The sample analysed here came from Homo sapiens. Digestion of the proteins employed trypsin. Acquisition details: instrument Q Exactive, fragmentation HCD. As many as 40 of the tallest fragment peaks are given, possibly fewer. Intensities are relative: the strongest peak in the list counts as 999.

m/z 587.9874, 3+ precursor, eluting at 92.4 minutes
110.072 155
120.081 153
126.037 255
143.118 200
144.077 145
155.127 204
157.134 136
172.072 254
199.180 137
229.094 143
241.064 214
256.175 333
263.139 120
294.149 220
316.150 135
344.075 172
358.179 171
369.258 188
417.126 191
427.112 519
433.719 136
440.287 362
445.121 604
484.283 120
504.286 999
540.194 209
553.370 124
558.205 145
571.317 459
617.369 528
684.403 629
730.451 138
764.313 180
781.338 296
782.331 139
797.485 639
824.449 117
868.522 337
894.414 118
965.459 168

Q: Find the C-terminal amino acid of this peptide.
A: K = lysine.

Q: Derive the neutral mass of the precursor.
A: That works out to 1760.940 Da: (m/z − 1.00728) × 3.

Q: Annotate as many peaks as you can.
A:
797.49 y7
684.40 y6
571.32 y5
868.52 y8
256.18 y2
781.34 b8
172.07 b2
155.13 y1
369.26 y3
764.31 b8-NH3
965.46 b10
110.07 immonium H
144.08 a2
229.09 b3
316.15 internal-LSD
484.28 y4
894.41 b9
824.45 y16²⁺

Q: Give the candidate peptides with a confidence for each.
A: NGGLGHMNIALLSDLTK(+8) (99%)

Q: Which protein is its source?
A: Thioredoxin-dependent peroxide reductase, mitochondrial (PRDX3, P30048), residues 150 to 166.